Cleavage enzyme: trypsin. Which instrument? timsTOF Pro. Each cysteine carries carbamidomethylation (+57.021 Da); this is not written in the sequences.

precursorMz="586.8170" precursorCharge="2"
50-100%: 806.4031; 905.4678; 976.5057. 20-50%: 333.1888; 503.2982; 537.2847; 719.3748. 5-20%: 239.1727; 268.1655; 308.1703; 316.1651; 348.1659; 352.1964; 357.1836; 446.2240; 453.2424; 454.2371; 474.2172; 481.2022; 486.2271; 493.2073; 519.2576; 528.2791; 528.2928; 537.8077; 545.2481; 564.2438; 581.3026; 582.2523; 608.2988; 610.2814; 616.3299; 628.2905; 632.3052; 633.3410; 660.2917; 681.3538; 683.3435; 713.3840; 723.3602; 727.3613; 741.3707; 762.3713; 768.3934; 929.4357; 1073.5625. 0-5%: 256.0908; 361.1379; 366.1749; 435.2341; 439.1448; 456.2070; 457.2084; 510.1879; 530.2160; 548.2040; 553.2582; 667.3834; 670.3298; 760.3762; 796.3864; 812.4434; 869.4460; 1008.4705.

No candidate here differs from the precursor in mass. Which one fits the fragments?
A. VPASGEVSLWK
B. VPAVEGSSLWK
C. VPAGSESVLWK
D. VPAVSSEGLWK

The answer is D. Tally of matched b and y ions: 8 for A, 9 for B, 9 for C and 12 for D.

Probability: 99%
Peak identities: 268.17 [b(3)]; 316.17 [y(2)-NH3]; 333.19 [y(2)]; 361.14 [internal SSEG]; 453.24 [y(8) 2+]; 503.30 [y(4)]; 528.28 [y(10)-H2O 2+]; 537.28 [y(10) 2+]; 670.33 [b(7)]; 719.37 [y(6)]; 727.36 [b(8)]; 806.40 [y(7)]; 905.47 [y(8)]; 976.51 [y(9)]; 1073.56 [y(10)]